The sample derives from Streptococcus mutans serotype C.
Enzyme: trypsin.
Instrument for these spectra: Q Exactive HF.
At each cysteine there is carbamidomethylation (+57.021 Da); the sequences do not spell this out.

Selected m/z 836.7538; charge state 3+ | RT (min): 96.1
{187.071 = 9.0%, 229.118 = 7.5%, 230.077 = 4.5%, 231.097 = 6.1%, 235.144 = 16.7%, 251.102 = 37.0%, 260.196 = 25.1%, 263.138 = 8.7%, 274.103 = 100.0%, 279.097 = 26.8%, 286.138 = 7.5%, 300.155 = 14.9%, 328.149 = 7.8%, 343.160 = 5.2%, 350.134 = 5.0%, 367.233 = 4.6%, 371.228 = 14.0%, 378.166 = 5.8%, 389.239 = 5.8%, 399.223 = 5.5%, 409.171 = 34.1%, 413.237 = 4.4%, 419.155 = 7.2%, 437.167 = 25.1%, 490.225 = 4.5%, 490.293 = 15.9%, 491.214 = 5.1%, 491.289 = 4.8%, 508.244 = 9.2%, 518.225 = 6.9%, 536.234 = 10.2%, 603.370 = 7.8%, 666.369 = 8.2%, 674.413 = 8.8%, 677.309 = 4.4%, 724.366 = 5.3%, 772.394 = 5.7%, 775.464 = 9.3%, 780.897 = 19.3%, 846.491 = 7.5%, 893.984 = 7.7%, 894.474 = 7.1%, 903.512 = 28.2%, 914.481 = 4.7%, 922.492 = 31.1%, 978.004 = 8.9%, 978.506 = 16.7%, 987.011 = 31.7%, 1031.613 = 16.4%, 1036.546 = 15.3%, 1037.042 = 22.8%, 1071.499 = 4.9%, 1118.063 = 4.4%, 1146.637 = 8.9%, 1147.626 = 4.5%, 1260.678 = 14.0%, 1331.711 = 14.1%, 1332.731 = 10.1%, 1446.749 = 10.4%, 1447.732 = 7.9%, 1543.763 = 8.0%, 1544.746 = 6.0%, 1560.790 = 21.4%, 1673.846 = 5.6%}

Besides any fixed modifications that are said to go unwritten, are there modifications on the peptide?
None.

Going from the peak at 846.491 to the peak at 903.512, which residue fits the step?
Taking the difference yields 57.021, in agreement with glycine (G), residue mass 57.021.

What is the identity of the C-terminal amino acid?
Lysine, i.e. K.

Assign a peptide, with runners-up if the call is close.
1) SADYVEGLINDANDKGATALTEIK - 99%

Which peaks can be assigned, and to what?
ion	m/z
int AD	187.071
int VE	229.118
int ND	230.077
int TE	231.097
int YV-CO	235.144
int DY-CO	251.102
y2	260.196
int YV	263.138
b3	274.103
int DY	279.097
int VEG	286.138
int EGL	300.155
int IND	343.160
int ADY	350.134
y3-H2O	371.228
int DYV	378.166
y3	389.239
int VEGL	399.223
a4	409.171
int EGLI	413.237
b4-H2O	419.155
b4	437.167
y4	490.293
b5-H2O	518.225
b5	536.234
y5	603.370
y13²⁺	666.369
y6	674.413
y7	775.464
y15²⁺	780.897
y8	846.491
y17²⁺	893.984
y9	903.512
y18²⁺	922.492
y19-H2O²⁺	978.004
y19-NH3²⁺	978.506
y19²⁺	987.011
y10	1031.613
y20²⁺	1036.546
y20²⁺ 13C	1037.042
y11	1146.637
y12	1260.678
y13	1331.711
y14	1446.749
y15-NH3	1543.763
y15	1560.790

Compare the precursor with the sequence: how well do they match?
With a calculated m/z of 836.7537, the error comes to +0.2 ppm.

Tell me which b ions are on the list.
b3, b4 and b5.